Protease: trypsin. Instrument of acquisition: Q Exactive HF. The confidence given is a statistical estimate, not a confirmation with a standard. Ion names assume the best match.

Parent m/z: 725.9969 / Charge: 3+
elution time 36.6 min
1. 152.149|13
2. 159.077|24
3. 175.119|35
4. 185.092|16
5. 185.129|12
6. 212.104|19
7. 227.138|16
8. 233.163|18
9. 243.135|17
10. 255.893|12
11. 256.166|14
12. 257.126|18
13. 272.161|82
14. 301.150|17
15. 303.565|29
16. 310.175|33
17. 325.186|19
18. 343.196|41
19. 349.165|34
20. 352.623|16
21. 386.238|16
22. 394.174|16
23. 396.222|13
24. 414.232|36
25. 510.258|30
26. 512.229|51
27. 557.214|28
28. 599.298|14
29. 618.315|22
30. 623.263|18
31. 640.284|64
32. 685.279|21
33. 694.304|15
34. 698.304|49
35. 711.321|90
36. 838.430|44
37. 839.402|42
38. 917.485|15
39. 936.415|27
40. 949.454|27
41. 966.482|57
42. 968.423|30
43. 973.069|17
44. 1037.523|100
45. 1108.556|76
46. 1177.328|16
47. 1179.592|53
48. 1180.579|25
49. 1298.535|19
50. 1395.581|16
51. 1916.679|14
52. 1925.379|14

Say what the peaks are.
[(175.12, "y1 +R"), (349.17, "y2 +C[Propionamide]"), (512.23, "y3 +Y"), (640.28, "y4 +Q"), (711.32, "y5 +A"), (968.42, "y7 +EQ"), (1298.54, "y11"), (1395.58, "y12 +P"), (698.30, "y12(2+)"), (618.32, "b5"), (623.26, "y4-NH3"), (694.30, "y5-NH3"), (233.16, "a2"), (557.21, "int PSGGEE")]

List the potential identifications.
FIQQTYPSGGEEQAQYC[Propionamide]R
ID confidence: near certain
Further peaks fit a co-eluting peptide: SALAAAQTQVAEYK (2+, m/z 725.88): b2 159.08, b3 272.16, y2 310.18, b4 343.20, b5 414.23, y4 510.26, y7 838.43, y8 966.48, y9 1037.52, y10 1108.56, y11 1179.59